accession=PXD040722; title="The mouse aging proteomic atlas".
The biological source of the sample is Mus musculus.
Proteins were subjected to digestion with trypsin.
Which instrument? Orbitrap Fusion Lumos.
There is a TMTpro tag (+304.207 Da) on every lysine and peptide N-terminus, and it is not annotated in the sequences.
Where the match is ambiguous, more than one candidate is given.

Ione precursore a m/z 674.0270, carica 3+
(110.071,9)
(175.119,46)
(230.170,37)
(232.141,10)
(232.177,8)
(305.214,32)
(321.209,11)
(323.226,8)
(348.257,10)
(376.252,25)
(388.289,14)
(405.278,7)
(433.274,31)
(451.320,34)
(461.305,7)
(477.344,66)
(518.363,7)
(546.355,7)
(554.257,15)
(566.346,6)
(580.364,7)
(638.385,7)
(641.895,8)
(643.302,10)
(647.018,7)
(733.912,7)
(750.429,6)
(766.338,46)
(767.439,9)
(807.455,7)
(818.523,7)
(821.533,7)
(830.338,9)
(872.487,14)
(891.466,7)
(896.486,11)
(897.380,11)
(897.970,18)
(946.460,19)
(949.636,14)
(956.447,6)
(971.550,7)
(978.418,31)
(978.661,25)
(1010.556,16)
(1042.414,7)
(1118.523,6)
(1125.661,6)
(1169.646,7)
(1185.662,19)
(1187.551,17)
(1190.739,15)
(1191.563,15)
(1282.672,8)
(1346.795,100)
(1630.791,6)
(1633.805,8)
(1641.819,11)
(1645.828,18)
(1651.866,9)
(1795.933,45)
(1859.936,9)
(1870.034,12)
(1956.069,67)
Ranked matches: {"QIKPDM[Oxidation]ESYER": 0.99}
Formula: C75[13C]14H144N18[15N]4O28S
Theoretical neutral mass: 2019.0592 Da
Error: -0.0 ppm
Explained intensity: 26%
Bonds covered: 6 of 10
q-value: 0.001
Observed mass: 2019.059 Da
Residues whose order the peaks leave open: P4-D5, M6-E7, S8-E10
Peaks accounted for: 175.119: y(1)+, 305.214: cleaved tag, 405.278: a(1)+, 433.274: b(1)+, 518.363: a(2)+, 546.355: b(2)+, 554.257: y(4)+, 733.912: b(7)++, 766.338: y(6)-CH4SO+, 830.338: y(6)+, 978.418: y(8)-CH4SO+, 978.661: b(3)+, 1042.414: y(8)+, 1190.739: b(5)+